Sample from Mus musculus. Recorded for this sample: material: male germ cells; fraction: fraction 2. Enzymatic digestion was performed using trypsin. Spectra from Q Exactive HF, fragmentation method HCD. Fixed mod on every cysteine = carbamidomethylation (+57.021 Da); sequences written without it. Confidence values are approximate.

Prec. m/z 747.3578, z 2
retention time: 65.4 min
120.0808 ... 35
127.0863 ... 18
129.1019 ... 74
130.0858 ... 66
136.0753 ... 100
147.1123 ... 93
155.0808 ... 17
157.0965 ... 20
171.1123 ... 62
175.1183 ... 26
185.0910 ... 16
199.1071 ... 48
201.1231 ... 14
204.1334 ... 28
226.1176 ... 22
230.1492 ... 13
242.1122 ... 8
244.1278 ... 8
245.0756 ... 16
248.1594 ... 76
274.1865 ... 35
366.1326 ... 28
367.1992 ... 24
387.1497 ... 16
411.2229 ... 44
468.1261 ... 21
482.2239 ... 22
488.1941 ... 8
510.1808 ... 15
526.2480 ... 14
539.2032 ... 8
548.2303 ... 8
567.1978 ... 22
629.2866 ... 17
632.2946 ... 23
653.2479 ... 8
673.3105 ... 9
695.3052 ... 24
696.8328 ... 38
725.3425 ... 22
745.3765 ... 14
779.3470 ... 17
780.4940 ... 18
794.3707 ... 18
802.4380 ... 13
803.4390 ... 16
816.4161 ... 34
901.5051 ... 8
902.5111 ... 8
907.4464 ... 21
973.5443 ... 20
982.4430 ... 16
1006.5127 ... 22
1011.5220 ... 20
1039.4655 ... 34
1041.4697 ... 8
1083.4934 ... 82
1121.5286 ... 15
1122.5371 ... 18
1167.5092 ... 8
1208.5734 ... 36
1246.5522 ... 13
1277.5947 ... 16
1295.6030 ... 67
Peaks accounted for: 147.1123 y1, 248.1594 y2, 411.2229 y3, 548.2303 y4, 695.3052 y5, 794.3707 y6, 907.4464 y7, 1006.5127 y8, 1121.5286 y9, 1208.5734 y10, 1295.6030 y11, 696.8328 y12 2+, 199.1071 b2, 488.1941 b5, 1083.4934 b10, 1246.5522 b11, 129.1019 y1-H2O, 130.0858 y1-NH3, 230.1492 y2-H2O, 1277.5947 y11-H2O, 171.1123 a2, 157.0965 internal PS-CO, 185.0910 internal PS, 387.1497 internal PSSD, 120.0808 immonium F, 136.0753 immonium Y, 1122.5371 y9 iso1
Best candidate: TPSSDVLVFDYTK plus a sodium ion in place of a proton (+21.982 Da), site not determined (fairly confident)